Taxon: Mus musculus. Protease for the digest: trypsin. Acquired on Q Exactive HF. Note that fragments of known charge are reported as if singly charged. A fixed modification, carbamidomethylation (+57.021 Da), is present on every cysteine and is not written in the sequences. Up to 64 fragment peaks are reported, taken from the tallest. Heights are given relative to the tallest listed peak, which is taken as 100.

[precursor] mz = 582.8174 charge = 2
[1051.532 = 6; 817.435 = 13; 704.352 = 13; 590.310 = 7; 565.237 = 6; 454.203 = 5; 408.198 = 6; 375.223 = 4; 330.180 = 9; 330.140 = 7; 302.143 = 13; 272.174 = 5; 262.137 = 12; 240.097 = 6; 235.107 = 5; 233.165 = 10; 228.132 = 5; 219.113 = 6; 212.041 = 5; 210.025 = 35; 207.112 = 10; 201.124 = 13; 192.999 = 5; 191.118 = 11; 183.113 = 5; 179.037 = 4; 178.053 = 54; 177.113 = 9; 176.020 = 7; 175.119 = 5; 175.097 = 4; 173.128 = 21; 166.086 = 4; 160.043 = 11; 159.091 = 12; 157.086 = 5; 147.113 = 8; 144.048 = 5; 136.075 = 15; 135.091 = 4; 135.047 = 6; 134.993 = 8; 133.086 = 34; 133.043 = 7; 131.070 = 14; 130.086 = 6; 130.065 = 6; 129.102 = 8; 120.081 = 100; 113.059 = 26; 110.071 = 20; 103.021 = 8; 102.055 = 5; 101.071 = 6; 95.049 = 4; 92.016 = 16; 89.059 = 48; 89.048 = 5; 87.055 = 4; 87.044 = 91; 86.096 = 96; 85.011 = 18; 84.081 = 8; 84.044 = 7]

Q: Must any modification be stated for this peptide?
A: No.

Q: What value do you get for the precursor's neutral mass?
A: It comes to 1163.620 Da, via (m/z − 1.00728) × 2.

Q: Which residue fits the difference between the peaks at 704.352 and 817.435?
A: Here the gap is 113.083, a match for leucine or isoleucine (L/I) with its residue mass of 113.084.

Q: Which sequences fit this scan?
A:
  ISFLNSQIDK (99%)

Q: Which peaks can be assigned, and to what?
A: 84.044 = immonium Q-NH3, 84.081 = immonium K-NH3, 86.096 = immonium L/I, 87.055 = immonium N, 101.071 = immonium Q, 120.081 = immonium F, 129.102 = y(1)-H2O, 130.086 = y(1)-NH3, 147.113 = y(1), 173.128 = a(2), 183.113 = b(2)-H2O, 201.124 = b(2), 262.137 = y(2), 330.140 = internal NSQ, 330.180 = b(3)-H2O, 375.223 = y(3), 590.310 = y(5), 704.352 = y(6), 817.435 = y(7), 1051.532 = y(9)

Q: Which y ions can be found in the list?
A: y1, y2, y3, y5, y6, y7 and y9.

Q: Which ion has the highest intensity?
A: That's immonium F at m/z 120.081, in other words the immonium ion of phenylalanine.